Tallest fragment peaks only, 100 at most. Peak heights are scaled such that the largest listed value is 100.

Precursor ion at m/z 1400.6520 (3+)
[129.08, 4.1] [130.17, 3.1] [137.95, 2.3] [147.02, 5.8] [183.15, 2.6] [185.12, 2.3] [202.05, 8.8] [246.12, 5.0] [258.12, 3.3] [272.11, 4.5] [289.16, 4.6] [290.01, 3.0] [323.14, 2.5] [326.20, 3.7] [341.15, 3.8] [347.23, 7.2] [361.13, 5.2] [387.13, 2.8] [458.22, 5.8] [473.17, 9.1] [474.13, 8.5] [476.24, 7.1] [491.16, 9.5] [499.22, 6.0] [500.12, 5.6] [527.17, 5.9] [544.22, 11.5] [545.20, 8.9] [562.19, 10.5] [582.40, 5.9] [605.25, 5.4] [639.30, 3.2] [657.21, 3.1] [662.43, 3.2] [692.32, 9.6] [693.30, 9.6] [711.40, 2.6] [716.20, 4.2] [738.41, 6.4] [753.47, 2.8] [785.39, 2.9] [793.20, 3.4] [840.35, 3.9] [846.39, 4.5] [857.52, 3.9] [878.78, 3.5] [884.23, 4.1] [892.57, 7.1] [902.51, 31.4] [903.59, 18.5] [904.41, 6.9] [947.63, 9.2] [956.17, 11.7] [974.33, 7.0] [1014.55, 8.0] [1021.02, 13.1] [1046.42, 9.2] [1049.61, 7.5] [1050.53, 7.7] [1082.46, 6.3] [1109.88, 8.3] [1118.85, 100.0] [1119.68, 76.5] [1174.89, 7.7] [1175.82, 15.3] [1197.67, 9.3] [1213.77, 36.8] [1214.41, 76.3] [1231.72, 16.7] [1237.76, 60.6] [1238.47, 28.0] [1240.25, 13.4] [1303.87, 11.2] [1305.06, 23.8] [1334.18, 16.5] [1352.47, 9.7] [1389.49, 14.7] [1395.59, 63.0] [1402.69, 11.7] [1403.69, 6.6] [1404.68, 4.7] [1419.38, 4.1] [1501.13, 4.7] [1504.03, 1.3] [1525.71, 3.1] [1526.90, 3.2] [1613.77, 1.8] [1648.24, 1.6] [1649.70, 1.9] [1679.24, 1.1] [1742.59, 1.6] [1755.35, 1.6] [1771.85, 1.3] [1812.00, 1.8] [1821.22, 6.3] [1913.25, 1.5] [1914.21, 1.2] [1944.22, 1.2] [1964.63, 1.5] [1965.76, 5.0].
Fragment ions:
147.02	y1 +K
246.12	y2 +V
347.23	y3 +T
476.24	y4 +E
605.25	y5 +E
692.32	y6 +S
902.51	y8 +PI
1049.61	y9 +F
582.40	y10++ +N
1525.71	y14
1118.85	y20++
1303.87	y23++ +KEI
1526.90	y27++
1213.77	y33+++
1237.76	y34+++ +A
1305.06	y36+++ +SD
202.05	b2 +SN
289.16	b3 +S
491.16	b5 +SD
562.19	b6 +A
716.20	b8 +PG
974.33	b10 +EE
129.08	y1-H2O
458.22	y4-H2O
185.12	b2-NH3
272.11	b3-NH3
473.17	b5-H2O
544.22	b6-H2O
956.17	y17++ or b10-H2O
1109.88	y20-H2O++ or y20-NH3++
903.59	y8 isotope
Best hit: SNSSDAPGEESSSETEKEIPVEQKEGAFSNFPISEETVK - very strong
Mods: none | Matched intensity: 42% | Cleavages seen: 19 of 38 | Taxon: Mus musculus

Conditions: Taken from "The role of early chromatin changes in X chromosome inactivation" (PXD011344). Sample organism: Mus musculus. The sample: strain: TX1072 female embryonic stem cell line or derived clone; material: embryonic stem cell nuclear extract; extract: anti-FLAG immunoprecipitation, on-bead digest. Cleaved with trypsin. Peptides were fragmented with HCD and the spectra were recorded on Orbitrap Fusion. Fragments were measured at unit resolution, so match them within 0.5 m/z.